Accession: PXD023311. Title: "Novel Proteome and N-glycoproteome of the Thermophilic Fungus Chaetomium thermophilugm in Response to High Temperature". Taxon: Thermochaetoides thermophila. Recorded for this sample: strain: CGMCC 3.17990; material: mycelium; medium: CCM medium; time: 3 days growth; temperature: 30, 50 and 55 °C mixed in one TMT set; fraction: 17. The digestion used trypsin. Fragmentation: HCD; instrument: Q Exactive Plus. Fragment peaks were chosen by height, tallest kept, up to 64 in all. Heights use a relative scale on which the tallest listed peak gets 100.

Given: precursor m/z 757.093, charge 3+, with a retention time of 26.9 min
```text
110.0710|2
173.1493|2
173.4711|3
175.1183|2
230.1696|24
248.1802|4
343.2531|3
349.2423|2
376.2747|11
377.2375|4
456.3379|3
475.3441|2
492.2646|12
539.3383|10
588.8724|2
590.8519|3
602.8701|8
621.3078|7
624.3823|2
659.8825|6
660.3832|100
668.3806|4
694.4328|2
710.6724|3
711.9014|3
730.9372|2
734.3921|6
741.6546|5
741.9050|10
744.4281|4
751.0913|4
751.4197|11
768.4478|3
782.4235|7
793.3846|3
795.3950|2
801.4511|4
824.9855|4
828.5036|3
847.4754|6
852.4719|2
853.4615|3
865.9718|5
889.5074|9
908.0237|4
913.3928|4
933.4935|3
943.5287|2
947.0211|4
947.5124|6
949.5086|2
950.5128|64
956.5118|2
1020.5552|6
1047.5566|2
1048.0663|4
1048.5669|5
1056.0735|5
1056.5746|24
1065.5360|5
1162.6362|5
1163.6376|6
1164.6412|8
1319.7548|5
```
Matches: {"[TMT6plex]-FDELLK[TMT6plex]DPANEYK[TMT6plex]": "very strong, 99%"}
Chemical formula: C96[13C]12H168N19[15N]3O30; Intensity explained: 68%; Bond coverage: 12 of 12; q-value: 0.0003; Protein match: trimethyllysine dioxygenase (CTHT_0067480, G0SGT3); Position in protein: 409-421; Protein's organism: Chaetomium thermophilum; Precursor neutral mass: 2268.257 Da
Labelled peaks: y1 = 376.2747, y2 = 539.3383, y3 = 668.3806, y4 = 782.4235, y5 = 853.4615, y6 = 950.5128, y7 = 1065.5360, y8++ = 711.9014, y9++ = 768.4478, y10++ = 824.9855, y11++ = 889.5074, y12++ = 947.0211, b1 = 377.2375, b2 = 492.2646, b3 = 621.3078, b4 = 734.3921, b5 = 847.4754, b6++ = 602.8701, b7 = 1319.7548, b7++ = 660.3832, b9++ = 744.4281, b10++ = 801.4511, b11++ = 865.9718, y6-NH3 = 933.4935, a1 = 349.2423, precursor-H2O+++ = 751.0913, precursor-NH3+++ = 751.4197, intact tag = 230.1696